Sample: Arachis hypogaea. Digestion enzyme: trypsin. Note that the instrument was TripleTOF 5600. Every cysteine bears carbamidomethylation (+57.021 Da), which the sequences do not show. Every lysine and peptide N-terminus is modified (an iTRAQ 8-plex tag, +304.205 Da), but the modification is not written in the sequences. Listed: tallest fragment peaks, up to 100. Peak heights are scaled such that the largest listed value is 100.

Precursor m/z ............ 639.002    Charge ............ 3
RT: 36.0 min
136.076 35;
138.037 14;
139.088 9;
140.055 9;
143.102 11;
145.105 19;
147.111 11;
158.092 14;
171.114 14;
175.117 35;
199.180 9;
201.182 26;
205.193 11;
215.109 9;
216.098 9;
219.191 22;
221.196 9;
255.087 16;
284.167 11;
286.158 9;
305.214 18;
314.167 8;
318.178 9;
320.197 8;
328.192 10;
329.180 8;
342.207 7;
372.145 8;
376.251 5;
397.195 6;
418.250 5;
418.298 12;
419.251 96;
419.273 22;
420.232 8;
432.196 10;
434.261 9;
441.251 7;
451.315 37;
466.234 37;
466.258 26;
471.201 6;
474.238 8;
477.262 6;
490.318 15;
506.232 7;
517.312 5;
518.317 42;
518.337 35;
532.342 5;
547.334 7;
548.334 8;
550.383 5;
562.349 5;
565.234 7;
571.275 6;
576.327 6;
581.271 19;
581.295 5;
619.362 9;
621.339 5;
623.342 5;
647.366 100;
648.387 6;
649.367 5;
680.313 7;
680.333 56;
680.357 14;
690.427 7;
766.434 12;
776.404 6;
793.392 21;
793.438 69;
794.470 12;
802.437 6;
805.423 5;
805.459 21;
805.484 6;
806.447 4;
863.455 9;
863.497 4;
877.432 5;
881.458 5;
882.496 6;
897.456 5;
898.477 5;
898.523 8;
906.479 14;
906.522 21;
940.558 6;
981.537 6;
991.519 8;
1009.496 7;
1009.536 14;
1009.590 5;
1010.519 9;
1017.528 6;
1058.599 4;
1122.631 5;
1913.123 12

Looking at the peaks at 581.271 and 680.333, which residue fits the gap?
The difference is 99.062, which corresponds to valine (V), residue mass 99.068.

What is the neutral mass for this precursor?
Evaluating 3 × (m/z − 1.00728) gives 1913.984 Da.

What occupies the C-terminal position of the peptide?
Arginine, i.e. R.

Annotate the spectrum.
175.12 [y(1)]; 466.23 [y(3)]; 581.27 [y(4)]; 680.33 [y(5)]; 906.52 [y(7)]; 419.25 [b(1)]; 518.32 [b(2)]; 647.37 [b(3)]; 881.46 [b(5)]; 1009.54 [b(6)]; 1122.63 [b(7)]; 158.09 [y(1)-NH3]; 776.40 [y(6)-NH3]; 1017.53 [y(8)-NH3]; 863.46 [b(5)-H2O]; 991.52 [b(6)-H2O]; 490.32 [a(2)]; 619.36 [a(3)]; 329.18 [internal SQL]; 136.08 [immonium Y]

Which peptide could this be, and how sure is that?
* NVEFSQLIVDYQR	0.99